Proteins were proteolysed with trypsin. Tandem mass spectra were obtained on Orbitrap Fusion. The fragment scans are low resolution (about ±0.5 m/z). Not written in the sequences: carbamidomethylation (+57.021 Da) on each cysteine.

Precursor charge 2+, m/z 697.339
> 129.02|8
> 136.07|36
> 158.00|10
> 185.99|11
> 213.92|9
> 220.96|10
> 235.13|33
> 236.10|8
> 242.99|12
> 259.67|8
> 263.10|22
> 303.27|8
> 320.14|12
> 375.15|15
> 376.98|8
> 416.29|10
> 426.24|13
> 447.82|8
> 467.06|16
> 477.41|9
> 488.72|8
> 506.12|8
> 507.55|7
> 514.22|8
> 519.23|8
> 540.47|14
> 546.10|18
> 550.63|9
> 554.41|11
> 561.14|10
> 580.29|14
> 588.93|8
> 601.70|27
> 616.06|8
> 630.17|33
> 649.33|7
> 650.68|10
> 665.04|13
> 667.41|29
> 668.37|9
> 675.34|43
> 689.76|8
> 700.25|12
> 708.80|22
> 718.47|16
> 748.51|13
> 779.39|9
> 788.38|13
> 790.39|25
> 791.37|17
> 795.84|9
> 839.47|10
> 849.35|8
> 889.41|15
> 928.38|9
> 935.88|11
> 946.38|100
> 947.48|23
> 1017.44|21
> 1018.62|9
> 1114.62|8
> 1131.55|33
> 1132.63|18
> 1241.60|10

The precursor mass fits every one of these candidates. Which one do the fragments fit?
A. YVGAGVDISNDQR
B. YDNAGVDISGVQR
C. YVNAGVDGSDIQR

C; YVNAGVDGSDIQR. For the b and y ions, the match counts are 7 for A, 4 for B and 12 for C.

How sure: 99%
Assignments: 235.13 a2, 263.10 b2, 303.27 y2, 416.29 y3, 514.22 y4-NH3, 616.06 y12²⁺, 675.34 y6, 790.39 y7, 791.37 y7 isotope, 889.41 y8, 928.38 y9-H2O, 946.38 y9, 947.48 y9 isotope, 1017.44 y10, 1018.62 y10 isotope, 1114.62 y11-NH3, 1131.55 y11, 1132.63 y11 isotope